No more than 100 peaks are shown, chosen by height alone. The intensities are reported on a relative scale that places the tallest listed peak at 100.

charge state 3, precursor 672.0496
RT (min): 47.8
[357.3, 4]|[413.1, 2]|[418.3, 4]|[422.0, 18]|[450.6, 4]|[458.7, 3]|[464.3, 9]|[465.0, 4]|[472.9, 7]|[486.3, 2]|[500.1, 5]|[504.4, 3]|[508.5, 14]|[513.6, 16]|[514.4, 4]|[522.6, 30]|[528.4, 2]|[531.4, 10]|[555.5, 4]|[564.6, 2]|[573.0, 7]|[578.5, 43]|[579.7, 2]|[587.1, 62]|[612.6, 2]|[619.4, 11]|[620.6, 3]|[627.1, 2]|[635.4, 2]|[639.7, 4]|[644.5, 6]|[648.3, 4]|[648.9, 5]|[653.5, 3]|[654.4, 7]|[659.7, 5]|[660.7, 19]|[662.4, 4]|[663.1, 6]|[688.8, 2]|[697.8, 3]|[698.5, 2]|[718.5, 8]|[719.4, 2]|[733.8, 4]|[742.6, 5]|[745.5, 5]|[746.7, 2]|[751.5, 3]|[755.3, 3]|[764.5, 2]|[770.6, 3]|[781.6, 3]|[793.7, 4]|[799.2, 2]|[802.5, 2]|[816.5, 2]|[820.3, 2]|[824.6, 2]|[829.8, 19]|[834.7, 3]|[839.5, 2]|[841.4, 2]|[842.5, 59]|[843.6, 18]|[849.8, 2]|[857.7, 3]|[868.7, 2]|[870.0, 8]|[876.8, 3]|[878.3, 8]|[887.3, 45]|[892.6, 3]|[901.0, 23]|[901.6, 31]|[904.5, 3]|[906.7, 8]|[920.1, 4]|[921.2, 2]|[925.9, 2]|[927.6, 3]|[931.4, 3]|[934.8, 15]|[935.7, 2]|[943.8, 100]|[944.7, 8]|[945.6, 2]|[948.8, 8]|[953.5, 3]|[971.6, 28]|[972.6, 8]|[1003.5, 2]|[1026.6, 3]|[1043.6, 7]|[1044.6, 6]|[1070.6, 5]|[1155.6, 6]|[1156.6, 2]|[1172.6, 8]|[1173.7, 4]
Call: KIDRPGNYVEPTIITGLK
Posterior probability: 0.99
Modified residues: none; Elemental formula: C91H152N24O27; Error: +0.5 ppm; Share of listed intensity explained: 53%; Bond coverage: 10 of 17; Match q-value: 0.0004; Organism: Magallana gigas; Order not shown by the fragments: R4-Y8, T15-K18
Labelled peaks:
y4: 418.3
y5: 531.4
y6: 644.5
y7: 745.5
y8: 842.5
y8++: 422.0
y9: 971.6
y9++: 486.3
y10: 1070.6
y15++: 829.8
y16++: 887.3
y17++: 943.8
b9: 1043.6
b9++: 522.6
b10: 1172.6
b10++: 587.1
b16++ or y16-H2O++: 878.3
b17++ or y17-H2O++: 934.8
y8 isotope: 843.6
y9 isotope: 972.6
b9 isotope: 1044.6
b10 isotope: 1173.7

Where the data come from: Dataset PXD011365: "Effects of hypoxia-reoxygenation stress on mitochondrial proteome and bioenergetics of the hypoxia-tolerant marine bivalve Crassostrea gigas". Organism(s): Magallana gigas. The sample was digested using trypsin. Fragmentation | CID. The fragment scans are low resolution (about ±0.5 m/z).